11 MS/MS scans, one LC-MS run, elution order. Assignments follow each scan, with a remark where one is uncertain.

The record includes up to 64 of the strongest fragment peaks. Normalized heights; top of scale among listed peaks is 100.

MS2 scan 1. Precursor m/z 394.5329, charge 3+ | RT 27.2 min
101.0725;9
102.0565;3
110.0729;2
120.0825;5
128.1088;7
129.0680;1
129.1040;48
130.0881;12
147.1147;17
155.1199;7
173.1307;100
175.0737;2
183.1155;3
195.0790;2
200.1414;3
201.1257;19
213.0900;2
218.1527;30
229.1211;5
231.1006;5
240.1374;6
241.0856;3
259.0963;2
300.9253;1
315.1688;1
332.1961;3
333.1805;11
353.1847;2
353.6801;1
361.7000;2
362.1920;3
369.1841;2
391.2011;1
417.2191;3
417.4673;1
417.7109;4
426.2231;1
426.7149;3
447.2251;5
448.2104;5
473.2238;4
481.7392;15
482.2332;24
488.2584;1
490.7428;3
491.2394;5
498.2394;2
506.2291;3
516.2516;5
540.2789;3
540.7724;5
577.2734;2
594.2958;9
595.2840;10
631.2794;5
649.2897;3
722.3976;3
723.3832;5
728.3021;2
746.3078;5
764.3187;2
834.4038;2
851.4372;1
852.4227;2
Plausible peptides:
- TVEEKFDN(deam)AK (0.98)
Peaks accounted for:
173.13  a2+
129.10  y1-H2O+
218.15  y2+
482.23  y8-H2O++
201.13  b2+
147.11  y1+
130.09  y1-NH3+
333.18  y3+
595.28  y5+
448.21  y4+
231.10  int(EE-CO)
229.12  int(VE)
540.77  y9++
120.08  F immonium
723.38  y6+
491.24  y8++
417.71  y7-H2O++
362.19  y6++
506.23  int(KFDN(deam))
241.09  int(EE-H2O)
102.06  E immonium
200.14  y2-H2O+
426.71  y7++
183.12  b2-H2O+
259.10  int(EE)
852.42  y7+
834.40  y7-H2O+
353.18  y6-H2O++
577.27  y5-H2O+
353.68  y6-NH3++
315.17  y3-H2O+
391.20  int(KFD)

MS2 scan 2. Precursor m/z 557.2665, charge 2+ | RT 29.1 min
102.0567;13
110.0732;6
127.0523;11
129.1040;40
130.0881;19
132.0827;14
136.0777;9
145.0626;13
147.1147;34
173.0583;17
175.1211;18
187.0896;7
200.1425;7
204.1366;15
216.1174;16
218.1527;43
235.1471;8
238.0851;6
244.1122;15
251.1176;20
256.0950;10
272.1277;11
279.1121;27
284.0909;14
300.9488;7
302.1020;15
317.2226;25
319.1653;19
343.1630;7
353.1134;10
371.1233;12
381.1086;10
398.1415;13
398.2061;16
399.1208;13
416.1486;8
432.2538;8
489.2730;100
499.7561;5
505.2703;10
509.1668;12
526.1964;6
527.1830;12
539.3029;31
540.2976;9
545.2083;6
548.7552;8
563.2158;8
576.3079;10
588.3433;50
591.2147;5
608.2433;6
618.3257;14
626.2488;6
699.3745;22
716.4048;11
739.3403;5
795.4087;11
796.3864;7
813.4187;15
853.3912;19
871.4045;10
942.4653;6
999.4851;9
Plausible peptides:
- NGEN(-nh3)QVGDVAK (0.75)
- none of these (0.25)
Peaks accounted for:
489.27  y5+
588.34  y6+
218.15  y2+
129.10  y1-H2O+
147.11  y1+
317.22  y3+
699.37  y7-NH3+
130.09  y1-NH3+
173.06  int(GD)
398.21  y8-H2O++
813.42  y8+
284.09  b3-NH3+
102.06  E immonium
145.06  int(GD-CO)
509.17  b5-NH3+
795.41  y8-H2O+
272.13  int(VGD)
716.40  y7+
381.11  b4-NH3+
999.49  y10+
548.76  precursor-NH3++
432.25  y4+
343.16  int(GDVA)
200.14  y2-H2O+
796.39  y8-NH3+
942.47  y9+
526.20  b5+
608.24  b6-NH3+

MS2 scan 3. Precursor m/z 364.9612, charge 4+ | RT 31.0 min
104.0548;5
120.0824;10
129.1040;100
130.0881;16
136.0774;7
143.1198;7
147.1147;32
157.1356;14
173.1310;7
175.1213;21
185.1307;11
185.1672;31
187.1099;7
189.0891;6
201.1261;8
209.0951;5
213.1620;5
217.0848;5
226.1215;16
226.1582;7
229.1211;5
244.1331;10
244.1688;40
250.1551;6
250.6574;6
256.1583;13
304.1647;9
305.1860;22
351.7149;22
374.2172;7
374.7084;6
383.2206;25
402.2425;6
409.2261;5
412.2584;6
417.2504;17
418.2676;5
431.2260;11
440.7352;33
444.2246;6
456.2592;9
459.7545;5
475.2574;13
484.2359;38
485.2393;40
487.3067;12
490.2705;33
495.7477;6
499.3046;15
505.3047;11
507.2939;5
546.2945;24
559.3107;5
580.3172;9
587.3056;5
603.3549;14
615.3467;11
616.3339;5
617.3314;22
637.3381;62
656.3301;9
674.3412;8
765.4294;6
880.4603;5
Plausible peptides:
- VKDT(-h2o)ITDVKDNVK (0.15)
- VKD(-h2o)TITDVKDNVK (0.10)
- VKDTIT(-h2o)DVKDNVK (0.05)
- none of these (0.70)
Peaks accounted for for the first candidate:
129.10  y1-H2O+
147.11  y1+
351.71  y6++
130.09  y1-NH3+
603.35  y5+
475.26  y4+
459.75  y8++
507.29  y9-H2O++
409.23  y7++

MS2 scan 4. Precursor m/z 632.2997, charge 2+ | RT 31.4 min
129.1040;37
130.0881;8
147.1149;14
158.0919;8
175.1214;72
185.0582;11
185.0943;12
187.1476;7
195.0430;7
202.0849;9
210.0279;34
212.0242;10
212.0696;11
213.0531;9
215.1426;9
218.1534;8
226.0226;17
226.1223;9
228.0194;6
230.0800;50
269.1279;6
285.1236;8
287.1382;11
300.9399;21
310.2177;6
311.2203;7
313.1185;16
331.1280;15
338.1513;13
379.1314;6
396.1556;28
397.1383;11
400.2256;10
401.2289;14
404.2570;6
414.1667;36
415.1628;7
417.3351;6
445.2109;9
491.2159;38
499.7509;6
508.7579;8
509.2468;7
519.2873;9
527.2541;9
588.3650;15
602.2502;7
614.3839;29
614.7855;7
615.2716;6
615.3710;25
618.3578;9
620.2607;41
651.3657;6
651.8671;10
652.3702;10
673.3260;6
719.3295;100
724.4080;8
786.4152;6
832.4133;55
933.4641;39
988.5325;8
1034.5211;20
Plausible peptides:
- DNTTIVEGS(fo)GDK (0.85)
- none of these (0.15)
Peaks accounted for:
719.33  y7+
832.41  y8+
230.08  b2+
620.26  y6+
933.46  y9+
491.22  y5+
129.10  y1-H2O+
414.17  b4-H2O+
1034.52  y10+
313.12  b3-H2O+
331.13  b3+
147.11  y1+
212.07  b2-H2O+
202.08  a2+
527.25  b5-H2O+
215.14  int(TI)
213.05  b2-NH3+
508.76  y10-H2O++
130.09  y1-NH3+
602.25  y6-H2O+
187.15  int(TI-CO)
509.25  y10-NH3++

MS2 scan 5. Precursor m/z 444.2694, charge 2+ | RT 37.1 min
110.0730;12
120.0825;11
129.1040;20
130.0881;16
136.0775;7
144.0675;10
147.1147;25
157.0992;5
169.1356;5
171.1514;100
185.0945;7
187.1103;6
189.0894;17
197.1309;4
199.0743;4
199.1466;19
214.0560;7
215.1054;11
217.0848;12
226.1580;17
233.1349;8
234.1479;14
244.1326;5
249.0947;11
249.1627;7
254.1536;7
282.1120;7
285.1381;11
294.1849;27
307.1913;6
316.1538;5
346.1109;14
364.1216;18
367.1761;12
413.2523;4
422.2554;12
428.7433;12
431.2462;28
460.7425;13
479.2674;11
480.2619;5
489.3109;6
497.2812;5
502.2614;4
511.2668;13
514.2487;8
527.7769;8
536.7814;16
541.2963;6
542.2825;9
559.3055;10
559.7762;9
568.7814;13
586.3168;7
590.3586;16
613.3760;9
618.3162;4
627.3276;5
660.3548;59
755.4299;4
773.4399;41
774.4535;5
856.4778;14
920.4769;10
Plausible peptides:
- T(-h2o)TLTAAISK (0.20)
- TT(-h2o)LTAAISK (0.20)
- none of these (0.60)
Peaks accounted for for the first candidate:
147.11  y1+
129.10  y1-H2O+
130.09  y1-NH3+
590.36  y6+
234.15  y2+
185.09  b2+
489.31  y5+
157.10  a2+

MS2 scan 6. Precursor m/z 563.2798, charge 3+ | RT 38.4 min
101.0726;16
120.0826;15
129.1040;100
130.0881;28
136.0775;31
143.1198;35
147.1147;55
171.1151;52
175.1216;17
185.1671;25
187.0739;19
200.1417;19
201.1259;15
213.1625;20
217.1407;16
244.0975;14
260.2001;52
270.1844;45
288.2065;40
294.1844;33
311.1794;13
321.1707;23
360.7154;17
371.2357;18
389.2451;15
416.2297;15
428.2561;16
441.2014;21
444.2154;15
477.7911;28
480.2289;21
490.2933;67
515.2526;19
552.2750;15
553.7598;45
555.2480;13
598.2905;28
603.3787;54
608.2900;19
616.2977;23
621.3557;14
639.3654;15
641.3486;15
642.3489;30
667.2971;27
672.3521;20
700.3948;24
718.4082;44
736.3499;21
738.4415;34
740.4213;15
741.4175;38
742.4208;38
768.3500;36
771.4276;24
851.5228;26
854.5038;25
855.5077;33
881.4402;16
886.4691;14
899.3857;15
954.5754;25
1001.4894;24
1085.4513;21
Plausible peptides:
- AKEDATADD(-h2o)ADLTELK (0.60)
- AKEDATADDAD(-h2o)LTELK (0.15)
- AKEDATAD(-h2o)DADLTELK (0.10)
Peaks accounted for for the first candidate:
129.10  y1-H2O+
490.29  y4+
147.11  y1+
603.38  y5+
260.20  y2+
718.41  y6+
598.29  b6-H2O+
130.09  y1-NH3+
700.39  y6-H2O+
1001.49  y9+
771.43  y7-H2O+
616.30  b6+
1085.45  b11+
200.14  b2+
515.25  b5+
371.24  y3-H2O+
899.39  b9+
389.25  y3+
444.22  b4+
886.47  y8+

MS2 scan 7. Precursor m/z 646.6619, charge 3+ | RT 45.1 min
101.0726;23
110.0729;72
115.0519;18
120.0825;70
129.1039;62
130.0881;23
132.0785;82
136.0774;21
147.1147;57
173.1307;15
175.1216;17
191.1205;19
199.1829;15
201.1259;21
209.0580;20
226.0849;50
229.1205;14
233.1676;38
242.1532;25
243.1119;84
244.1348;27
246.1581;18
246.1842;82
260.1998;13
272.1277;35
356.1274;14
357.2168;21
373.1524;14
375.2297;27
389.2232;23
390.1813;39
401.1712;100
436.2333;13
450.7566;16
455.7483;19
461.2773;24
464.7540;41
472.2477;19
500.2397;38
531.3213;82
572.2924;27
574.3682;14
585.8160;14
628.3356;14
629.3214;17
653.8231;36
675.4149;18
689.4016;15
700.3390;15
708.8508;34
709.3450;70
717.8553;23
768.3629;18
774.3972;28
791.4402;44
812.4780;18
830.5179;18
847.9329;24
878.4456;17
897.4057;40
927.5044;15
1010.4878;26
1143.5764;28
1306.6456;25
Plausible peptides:
- NQFIQYSEDHTIGSGLK as its M+1 isotope (0.99)
Peaks accounted for:
243.11  b2+
110.07  H immonium
709.35  y13-NH3++
120.08  F immonium
129.10  y1-H2O+
147.11  y1+
226.08  b2-NH3+
390.18  b3+
653.82  y12++
708.85  y13-H2O++
1143.58  y11+
774.40  y14++
572.29  y11++
1306.65  y12+
242.15  int(IQ)
461.28  y5+
847.93  y15++
717.86  y13++
130.09  y1-NH3+
101.07  Q immonium
389.22  int(QFI)
136.08  Y immonium
675.41  y7+
812.48  y8+
927.50  y9+
373.15  b3-NH3+
574.37  y6+
260.20  y2+

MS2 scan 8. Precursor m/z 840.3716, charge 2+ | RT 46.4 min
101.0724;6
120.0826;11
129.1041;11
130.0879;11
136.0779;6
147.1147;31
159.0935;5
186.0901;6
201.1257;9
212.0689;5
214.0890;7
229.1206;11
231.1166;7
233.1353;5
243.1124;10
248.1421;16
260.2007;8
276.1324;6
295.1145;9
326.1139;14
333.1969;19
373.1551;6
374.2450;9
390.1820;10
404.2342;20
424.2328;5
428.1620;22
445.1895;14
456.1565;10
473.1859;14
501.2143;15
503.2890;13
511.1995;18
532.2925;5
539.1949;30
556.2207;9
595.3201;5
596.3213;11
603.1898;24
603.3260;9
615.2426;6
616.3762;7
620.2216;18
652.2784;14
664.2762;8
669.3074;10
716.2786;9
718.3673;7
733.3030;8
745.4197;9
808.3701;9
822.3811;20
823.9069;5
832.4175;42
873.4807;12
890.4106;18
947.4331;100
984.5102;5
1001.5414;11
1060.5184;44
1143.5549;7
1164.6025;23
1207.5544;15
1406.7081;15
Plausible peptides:
- N(-nh3)GGNFM(ox)IGGDDAQAWK (0.55)
- NGGN(-nh3)FM(ox)IGGDDAQAWK (0.15)
- none of these (0.30)
Peaks accounted for for the first candidate:
947.43  y9+
1060.52  y10+
147.11  y1+
603.19  b6-NH3+
404.23  y3+
333.20  y2+
620.22  b6+
890.41  y8+
1207.55  y11+
326.11  b4+
445.19  a5+
473.19  b5+
130.09  y1-NH3+
120.08  F immonium
129.10  y1-H2O+
669.31  y12-NH3++
456.16  b5-NH3+
808.37  precursor-CH4SO++
716.28  b7-NH3+
295.11  int(FM(ox))
556.22  b6-CH4SO+
603.33  y5+
733.30  b7+
1143.55  y11-CH4SO+
718.37  y6+
101.07  Q immonium
212.07  b3+
532.29  y4+
159.09  W immonium

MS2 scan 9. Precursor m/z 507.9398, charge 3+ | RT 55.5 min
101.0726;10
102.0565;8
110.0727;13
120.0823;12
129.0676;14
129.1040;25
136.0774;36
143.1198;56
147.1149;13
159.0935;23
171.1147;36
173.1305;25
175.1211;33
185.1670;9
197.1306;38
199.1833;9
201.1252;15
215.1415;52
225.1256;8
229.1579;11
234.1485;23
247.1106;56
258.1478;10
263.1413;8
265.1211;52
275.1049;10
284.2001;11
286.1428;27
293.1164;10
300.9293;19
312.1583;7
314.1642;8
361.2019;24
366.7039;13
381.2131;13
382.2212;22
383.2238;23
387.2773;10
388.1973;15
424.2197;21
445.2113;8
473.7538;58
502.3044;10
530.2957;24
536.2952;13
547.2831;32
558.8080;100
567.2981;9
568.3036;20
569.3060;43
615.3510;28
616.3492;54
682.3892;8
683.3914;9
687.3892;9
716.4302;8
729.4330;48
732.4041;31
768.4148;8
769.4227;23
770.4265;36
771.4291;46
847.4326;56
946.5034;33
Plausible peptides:
- EYLGLVDK(cam)WWR (0.75)
- none of these (0.25)
Peaks accounted for:
558.81  y8++
473.75  y6++
847.43  y5+
265.12  a2+
136.08  Y immonium
175.12  y1+
946.50  y6+
547.28  y3+
732.40  y4+
615.35  y9++
361.20  y2+
530.30  y7++
159.09  W immonium
424.22  y5++
366.70  y4++
284.20  int(LGL)
293.12  b2+
275.10  b2-H2O+
102.06  a1+
445.21  b4-H2O+

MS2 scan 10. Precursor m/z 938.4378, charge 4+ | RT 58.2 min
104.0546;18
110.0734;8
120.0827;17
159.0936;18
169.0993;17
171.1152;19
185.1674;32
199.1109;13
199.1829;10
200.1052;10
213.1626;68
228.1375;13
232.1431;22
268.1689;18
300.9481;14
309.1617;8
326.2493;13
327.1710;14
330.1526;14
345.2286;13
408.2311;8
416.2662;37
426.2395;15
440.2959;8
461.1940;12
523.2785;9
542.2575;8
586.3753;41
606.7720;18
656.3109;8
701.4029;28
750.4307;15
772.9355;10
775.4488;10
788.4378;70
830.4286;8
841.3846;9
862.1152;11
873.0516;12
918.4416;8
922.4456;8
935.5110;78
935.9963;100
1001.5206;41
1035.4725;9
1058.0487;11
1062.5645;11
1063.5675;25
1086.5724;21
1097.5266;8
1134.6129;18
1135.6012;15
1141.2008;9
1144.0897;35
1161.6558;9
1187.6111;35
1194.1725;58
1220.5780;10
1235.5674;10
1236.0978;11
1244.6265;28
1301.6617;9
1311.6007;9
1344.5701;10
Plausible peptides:
- TPMMWDIAHEVGQNAGKDDEWGM(ox)AQFSDGIALGR as its M+1 isotope (0.65)
- TPMMWDIAHEVGQNAGKDDEW(ox)GMAQFSDGIALGR as its M+1 isotope (0.20)
- TPMMWDIAHEVGQN(deam)AGKDDEWGM(ox)AQFSDGIALGR (0.05)
Peaks accounted for for the first candidate:
935.51  y9+
788.44  y8+
586.38  y6+
416.27  y4+
701.40  y7+
1063.57  y10+
232.14  y2+
171.12  a2+
159.09  W immonium
606.77  b10++
1134.61  y11+
104.05  M immonium
120.08  F immonium
330.15  b3+
199.11  b2+
345.23  y3+
461.19  b4+
1311.60  b11+
523.28  y10-H2O++
841.38  b15++
656.31  b11++
110.07  H immonium

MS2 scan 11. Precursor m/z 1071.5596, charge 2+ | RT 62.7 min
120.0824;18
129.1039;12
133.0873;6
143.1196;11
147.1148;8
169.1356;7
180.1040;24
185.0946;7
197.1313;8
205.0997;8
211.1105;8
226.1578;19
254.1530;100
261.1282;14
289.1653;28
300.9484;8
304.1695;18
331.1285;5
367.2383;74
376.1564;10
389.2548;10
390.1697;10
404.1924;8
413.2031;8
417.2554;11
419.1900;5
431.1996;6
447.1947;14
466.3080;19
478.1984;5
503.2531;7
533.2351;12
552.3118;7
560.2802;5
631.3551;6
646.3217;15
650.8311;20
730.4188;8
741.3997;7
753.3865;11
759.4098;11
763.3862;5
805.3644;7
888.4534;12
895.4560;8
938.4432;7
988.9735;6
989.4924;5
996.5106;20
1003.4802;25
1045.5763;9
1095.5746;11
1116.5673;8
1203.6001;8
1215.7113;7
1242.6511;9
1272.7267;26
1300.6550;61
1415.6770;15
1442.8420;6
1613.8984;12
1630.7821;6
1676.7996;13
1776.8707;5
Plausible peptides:
- (+26)-VQLVGDDFFVTNTQYLEK (0.90)
Peaks accounted for:
254.15  b2+
367.24  b3+
996.51  y8+
226.16  a2+
466.31  b4+
120.08  F immonium
1676.80  y14+
129.10  y1-H2O+
1095.57  y9+
753.39  b7+
1242.65  y10+
895.46  y7+
147.11  y1+
552.31  y4+

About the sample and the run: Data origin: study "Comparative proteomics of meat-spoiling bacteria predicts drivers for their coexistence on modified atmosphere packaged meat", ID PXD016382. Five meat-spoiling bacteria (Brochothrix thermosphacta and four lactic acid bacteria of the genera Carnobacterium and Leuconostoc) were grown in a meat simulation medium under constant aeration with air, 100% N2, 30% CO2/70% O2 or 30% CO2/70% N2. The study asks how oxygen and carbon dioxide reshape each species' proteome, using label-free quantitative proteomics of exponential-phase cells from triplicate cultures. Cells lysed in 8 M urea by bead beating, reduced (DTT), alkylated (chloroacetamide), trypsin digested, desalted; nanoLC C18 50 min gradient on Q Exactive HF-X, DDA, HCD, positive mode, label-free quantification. Experimental condition: material: bacterial cells; medium: meat simulation medium; time: exponential growth phase. Protein digestion was performed with trypsin. Instrument: Q Exactive HF-X; fragmentation: HCD.